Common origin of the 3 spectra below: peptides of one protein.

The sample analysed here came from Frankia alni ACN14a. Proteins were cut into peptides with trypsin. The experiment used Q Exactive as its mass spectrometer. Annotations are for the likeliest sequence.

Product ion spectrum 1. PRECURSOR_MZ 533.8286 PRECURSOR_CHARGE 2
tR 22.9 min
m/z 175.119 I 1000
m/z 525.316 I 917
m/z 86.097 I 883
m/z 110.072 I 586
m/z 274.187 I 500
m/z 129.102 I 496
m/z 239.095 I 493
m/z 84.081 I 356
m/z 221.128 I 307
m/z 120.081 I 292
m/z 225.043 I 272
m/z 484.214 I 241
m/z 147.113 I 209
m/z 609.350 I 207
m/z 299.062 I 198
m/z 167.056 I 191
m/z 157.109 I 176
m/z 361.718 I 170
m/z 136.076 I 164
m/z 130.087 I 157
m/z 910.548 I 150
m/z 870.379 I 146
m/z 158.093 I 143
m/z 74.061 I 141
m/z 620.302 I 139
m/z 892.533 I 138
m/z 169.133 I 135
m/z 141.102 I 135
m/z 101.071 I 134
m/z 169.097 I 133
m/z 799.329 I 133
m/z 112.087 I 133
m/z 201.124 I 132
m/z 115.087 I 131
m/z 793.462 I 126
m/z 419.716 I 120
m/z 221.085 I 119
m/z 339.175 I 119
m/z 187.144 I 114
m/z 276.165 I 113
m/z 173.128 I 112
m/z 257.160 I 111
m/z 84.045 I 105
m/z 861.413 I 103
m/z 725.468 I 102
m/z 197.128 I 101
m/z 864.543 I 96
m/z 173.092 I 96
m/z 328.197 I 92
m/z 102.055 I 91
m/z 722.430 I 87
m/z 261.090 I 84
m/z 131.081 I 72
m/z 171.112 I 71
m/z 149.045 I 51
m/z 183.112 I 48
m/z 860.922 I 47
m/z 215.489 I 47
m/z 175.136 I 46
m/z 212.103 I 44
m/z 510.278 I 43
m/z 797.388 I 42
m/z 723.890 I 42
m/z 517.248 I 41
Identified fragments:
mz,ion
175.119,y1
274.187,y2
725.468,y7
910.548,y10
510.278,b6
609.350,b7
722.430,b8
361.718,b8^2+
793.462,b9
892.533,b10
157.109,y1-18
158.093,y1-17
257.160,y2-17
328.197,y3-17
864.543,a10
525.316,precursor-17^2+
86.097,imm. L/I
112.087,imm. R-17
Proposed peptide: RGGAPAVIAVR [0.99]

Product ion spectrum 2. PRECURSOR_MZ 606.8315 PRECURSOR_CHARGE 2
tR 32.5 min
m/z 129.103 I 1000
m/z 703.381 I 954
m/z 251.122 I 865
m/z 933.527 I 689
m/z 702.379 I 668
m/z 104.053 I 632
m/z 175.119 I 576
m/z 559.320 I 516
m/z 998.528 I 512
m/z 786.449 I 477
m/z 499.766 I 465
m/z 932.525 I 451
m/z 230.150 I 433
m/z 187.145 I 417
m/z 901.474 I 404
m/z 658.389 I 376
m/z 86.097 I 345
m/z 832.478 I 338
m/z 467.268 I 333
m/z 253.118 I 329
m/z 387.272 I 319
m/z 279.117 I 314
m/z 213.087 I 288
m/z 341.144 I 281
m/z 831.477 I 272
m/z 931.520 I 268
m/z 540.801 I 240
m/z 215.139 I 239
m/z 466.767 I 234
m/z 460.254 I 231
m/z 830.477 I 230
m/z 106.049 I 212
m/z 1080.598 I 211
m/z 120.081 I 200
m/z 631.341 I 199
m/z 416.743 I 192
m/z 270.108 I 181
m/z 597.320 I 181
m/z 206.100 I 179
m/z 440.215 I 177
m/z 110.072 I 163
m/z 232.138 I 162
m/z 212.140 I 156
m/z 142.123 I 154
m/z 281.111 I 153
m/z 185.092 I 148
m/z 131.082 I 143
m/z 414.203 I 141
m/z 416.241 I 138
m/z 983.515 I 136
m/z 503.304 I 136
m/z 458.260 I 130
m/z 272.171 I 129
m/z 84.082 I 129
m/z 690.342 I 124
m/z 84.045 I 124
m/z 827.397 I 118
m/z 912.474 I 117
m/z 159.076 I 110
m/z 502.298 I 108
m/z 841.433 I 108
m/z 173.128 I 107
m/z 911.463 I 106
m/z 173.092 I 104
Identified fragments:
mz,ion
175.119,y1
232.138,y2
460.254,y4
559.320,y5
658.389,y6
786.449,y8
901.474,y9
998.528,y10
499.766,y10^2+
215.139,b2
187.145,a2
270.108,internal PDG
341.144,internal PDGA
440.215,internal PDGAV
84.045,imm. E-18
86.097,imm. L/I
Proposed peptide: ITPDGAVVVEGR [0.99]
Looks chimeric with: MFTKAEDVLR/2 at m/z 605.32, with b2 279.117, y3 387.272, y4 502.298, y5 631.341, y6 702.379, y7 830.477, y8 931.520

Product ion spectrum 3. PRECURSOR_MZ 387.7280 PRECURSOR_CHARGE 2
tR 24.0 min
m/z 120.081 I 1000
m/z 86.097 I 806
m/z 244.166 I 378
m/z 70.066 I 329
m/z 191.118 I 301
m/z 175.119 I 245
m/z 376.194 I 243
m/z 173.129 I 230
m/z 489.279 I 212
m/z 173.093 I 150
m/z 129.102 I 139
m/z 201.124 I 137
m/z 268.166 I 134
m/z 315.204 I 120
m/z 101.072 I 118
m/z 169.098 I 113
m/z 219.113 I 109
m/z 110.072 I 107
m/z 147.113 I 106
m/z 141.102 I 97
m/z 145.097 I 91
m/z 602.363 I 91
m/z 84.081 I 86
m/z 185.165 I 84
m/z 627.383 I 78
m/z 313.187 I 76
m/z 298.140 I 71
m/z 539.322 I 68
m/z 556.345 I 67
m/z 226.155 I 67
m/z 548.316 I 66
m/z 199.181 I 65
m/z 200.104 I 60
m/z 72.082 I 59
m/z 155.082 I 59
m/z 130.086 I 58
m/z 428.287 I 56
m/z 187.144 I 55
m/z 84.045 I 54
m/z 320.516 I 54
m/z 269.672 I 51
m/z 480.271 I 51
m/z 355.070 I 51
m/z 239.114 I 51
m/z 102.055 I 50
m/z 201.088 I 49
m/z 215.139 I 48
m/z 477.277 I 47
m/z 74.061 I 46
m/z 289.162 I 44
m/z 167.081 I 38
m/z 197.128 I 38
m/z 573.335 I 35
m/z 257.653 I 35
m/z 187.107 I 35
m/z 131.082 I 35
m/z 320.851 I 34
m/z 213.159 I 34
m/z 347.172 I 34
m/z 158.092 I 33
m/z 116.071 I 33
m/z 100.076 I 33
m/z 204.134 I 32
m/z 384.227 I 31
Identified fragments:
mz,ion
147.113,y1
244.166,y2
315.204,y3
428.287,y4
556.345,y5
627.383,y6
219.113,b2
347.172,b3
129.102,y1-18
130.086,y1-17
226.155,y2-18
539.322,y5-17
191.118,a2
141.102,internal AP-28
169.098,internal AP
200.104,internal AQ
313.187,internal AQI
384.227,internal AQIA
70.066,imm. P
84.045,imm. Q-17
84.081,imm. K-17
86.097,imm. L/I
101.072,imm. Q
120.081,imm. F
Proposed peptide: FAQIAPK [0.99]

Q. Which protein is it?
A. Acetoacetyl-CoA synthetase (Acyl-activating enzyme 1) (acsA, Q0RDY8).

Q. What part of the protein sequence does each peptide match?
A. RGGAPAVIAVR (98-108), FAQIAPK (183-189), ITPDGAVVVEGR (512-523).

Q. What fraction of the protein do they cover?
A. Sequence coverage is 4% (30 of 669 residues).